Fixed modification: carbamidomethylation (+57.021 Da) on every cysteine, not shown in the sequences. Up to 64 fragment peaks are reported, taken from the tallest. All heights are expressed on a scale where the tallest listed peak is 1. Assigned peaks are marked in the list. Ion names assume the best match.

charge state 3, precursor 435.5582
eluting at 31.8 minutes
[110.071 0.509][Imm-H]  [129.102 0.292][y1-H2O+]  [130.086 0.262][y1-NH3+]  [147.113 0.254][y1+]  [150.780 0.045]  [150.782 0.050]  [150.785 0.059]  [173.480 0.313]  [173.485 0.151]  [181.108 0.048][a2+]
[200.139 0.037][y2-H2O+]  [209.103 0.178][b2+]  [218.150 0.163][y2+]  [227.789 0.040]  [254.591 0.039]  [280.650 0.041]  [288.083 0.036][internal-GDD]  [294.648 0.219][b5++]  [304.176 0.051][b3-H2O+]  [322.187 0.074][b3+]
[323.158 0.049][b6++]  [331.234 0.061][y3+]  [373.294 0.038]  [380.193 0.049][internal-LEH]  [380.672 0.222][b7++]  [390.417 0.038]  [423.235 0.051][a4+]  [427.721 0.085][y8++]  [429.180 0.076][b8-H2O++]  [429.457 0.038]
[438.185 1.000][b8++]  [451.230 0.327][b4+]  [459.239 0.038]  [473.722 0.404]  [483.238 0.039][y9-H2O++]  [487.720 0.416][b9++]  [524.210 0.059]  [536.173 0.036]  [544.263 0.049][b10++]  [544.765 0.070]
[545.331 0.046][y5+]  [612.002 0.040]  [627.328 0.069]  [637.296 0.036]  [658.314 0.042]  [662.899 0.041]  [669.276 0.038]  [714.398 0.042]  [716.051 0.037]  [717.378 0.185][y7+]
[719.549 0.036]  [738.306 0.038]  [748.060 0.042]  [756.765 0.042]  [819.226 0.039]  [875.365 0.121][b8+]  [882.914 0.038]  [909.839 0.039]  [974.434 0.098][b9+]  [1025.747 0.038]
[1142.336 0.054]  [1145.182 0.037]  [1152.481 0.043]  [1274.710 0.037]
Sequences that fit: {"HALEHGDDVLAK": "99%"}
Modifications: none | Explained intensity: 69% | Bonds covered: 10 of 11 | Protein: Uncharacterized protein (CHLRE_17g701700v5, A8IQB8) | Position in protein: 240-251 | Organism: Chlamydomonas reinhardtii | Neutral mass: 1303.653 Da | Order not fixed by the main ion series: H1-A2

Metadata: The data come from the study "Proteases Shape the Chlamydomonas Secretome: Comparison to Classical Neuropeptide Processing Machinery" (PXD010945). Biological source: Chlamydomonas reinhardtii. Sample details: material: soluble secretome of mating gametes; extract: SDS-PAGE gel slice, tryptic digest. Cleavage enzyme: trypsin. MS/MS on Orbitrap Fusion, fragmentation by HCD.